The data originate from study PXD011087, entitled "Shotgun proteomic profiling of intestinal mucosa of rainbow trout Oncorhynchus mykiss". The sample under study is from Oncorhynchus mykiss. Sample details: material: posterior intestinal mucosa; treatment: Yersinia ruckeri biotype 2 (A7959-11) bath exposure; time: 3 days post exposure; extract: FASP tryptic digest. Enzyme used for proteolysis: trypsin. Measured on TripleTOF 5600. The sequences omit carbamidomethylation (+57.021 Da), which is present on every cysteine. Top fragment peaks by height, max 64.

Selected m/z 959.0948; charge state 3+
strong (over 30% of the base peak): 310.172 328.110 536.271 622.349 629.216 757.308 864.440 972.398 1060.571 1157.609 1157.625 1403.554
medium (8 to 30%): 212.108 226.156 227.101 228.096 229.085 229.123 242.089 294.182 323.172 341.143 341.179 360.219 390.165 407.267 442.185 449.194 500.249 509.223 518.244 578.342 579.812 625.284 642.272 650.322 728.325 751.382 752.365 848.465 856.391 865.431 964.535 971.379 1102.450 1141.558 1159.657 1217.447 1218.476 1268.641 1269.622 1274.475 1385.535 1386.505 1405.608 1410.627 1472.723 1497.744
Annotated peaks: 310.17 y2 +YK | 536.27 y4 +PE | 650.32 y5 +N | 864.44 y7 +IT | 1060.57 y9 +PV | 1157.63 y10 +P | 1472.72 y12 +WE | 226.16 b2 +KP | 341.18 b3 +D | 757.31 b6 +DWD | 856.39 b7 +V | 1102.45 b9 +DM | 1274.48 b11 +DG | 1403.55 b12 +E | 1268.64 y11-H2O | 1269.62 y11-NH3 | 323.17 b3-H2O | 1385.54 b12-H2O | 1386.51 b12-NH3 | 227.10 int. EP | 294.18 int. PPV | 341.14 int. NPE | 390.17 int. PEY | 407.27 int. PPVI | 629.22 int. PDDWD
Suggested sequence: KPDDWDVDMDGEWEPPVITNPEYK, 99%
Chemical formula: C129H183N29O44S
Monoisotopic mass: 2874.2694 Da
Precursor mass error: -2.4 ppm
Share of listed intensity explained: 51%
Cleavages seen: 13 of 23
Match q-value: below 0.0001
Measured neutral mass: 2874.263 Da
Residues whose order the peaks leave open: K1-P2, D4-D6, D8-M9, D10-G11, W13-E14, P16-V17, I18-T19, P21-E22, Y23-K24